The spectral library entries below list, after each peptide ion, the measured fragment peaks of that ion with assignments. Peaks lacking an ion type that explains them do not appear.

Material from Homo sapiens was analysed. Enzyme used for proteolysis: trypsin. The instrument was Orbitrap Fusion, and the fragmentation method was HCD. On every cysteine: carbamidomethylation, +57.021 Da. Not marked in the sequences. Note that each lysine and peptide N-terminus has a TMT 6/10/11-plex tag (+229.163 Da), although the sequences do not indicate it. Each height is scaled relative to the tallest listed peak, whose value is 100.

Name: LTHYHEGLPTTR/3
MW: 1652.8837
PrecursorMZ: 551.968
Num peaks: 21
136.075 35 imm Y
158.092 9 y1-NH3
175.119 38 y1
230.170 100 intact tag
291.183 7 b3++
315.260 9 a1
343.253 23 b1
444.299 35 b2
455.740 6 y8++
457.239 13 y4-NH3
474.271 19 y4
505.766 5 b6++
534.275 12 b7++
563.347 7 b3-H2O
581.362 45 b3
644.371 44 y6
716.428 9 a4
744.420 22 b4
755.400 6 y7-H2O
773.416 32 y7
910.471 15 y8
Chance of being right: 99%

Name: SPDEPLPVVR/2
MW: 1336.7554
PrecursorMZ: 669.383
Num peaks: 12
158.092 12 y1-NH3
175.118 56 y1
230.169 100 intact tag
289.206 17 a1
317.201 34 b1
453.280 20 y4-NH3
529.279 27 b3
658.323 28 b4
680.442 35 y6
809.487 28 y7
868.459 29 b6
1021.560 27 y9
Chance of being right: 98%

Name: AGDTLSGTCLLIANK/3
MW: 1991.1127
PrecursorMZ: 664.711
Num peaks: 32
133.043 35 imm C(cam)
141.065 3 int. GT-H2O
145.060 4 int. SG
159.076 3 int. GT
230.169 43 intact tag
246.126 7 int. CL-CO
274.121 6 int. CL
376.274 27 y1
387.205 3 int. CLL
473.250 18 b3
490.317 55 y2
544.326 6 y3-NH3
556.293 7 b4-H2O
561.354 100 y3
574.302 37 b4
657.410 4 y4-NH3
659.389 7 a5
674.438 51 y4
687.385 51 b5
756.410 7 b6-H2O
774.419 27 b6
787.522 19 y5
831.441 19 b7
900.598 6 y6
904.497 5 a8
914.475 25 b8-H2O
932.486 18 b8
1064.515 11 a9
1074.501 5 b9-H2O
1092.521 31 b9
1177.607 4 a10
1205.591 13 b10
Chance of being right: 99%